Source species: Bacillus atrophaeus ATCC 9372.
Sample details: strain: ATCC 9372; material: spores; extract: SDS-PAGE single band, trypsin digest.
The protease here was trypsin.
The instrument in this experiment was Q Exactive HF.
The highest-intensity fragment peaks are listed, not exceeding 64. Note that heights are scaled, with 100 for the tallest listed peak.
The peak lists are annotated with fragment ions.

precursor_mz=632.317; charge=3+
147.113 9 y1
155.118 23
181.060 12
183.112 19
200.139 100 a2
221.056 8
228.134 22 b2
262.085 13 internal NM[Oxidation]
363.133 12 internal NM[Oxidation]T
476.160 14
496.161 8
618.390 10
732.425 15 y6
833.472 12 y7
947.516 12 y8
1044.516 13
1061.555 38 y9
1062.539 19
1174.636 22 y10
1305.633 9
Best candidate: NINM[Oxidation]TMINNTNTELKK
Posterior probability: 80%
Other candidates: NINMTM[Oxidation]INNTNTELKK - 15%
Protein: Oligopeptide ABC transporter (Binding lipoprotein) (BATR1942_03350, A0ABM5LUU7) | Protein positions: 247-262 | Protein's organism: Bacillus atrophaeus | Neutral mass: 1893.929 Da